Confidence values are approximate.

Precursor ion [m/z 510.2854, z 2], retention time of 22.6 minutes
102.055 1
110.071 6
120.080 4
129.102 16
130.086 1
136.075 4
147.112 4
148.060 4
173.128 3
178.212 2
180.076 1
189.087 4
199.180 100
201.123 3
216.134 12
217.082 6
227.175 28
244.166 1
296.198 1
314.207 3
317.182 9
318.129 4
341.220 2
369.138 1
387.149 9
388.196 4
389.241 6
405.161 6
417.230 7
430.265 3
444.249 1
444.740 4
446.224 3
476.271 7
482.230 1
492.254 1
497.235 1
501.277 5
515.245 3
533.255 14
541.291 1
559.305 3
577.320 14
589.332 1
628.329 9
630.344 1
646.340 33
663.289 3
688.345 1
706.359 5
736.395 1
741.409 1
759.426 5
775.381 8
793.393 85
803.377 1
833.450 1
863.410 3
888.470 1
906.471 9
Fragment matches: 102.06 = imm E, 148.06 = y1+, 173.13 = IS-CO internal, 189.09 = TS internal, 199.18 = a2+, 201.12 = IS internal, 216.13 = SK internal, 217.08 = SE internal, 227.18 = b2+, 296.20 = b3-H2O+, 314.21 = b3+, 317.18 = TSK internal, 318.13 = SET internal, 388.20 = y7-H2O++, 389.24 = y3+, 405.16 = SETS internal, 430.27 = TSKI internal, 444.74 = y8-H2O++, 446.22 = ETSK internal, 476.27 = y4+, 501.28 = prec-H2O++, 559.31 = y5-H2O+, 577.32 = y5+, 688.35 = y6-H2O+, 706.36 = y6+, 741.41 = b7-H2O+, 759.43 = b7+, 775.38 = y7-H2O+, 793.39 = y7+, 888.47 = y8-H2O+, 906.47 = y8+
Sequence: IISETSKIE (confident, 99%)
PTMs: none | Calculated mass: 1018.5546 Da | Observed mass: 1018.556 Da | Cleavage: one end was not made by the enzyme | Order not fixed by the main ion series: none

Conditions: Sample details: run type: standard; material: synthetic tryptic peptide pool. Instrument: Orbitrap Fusion ETD; fragmentation: HCD. Origin: chemical peptide synthesis.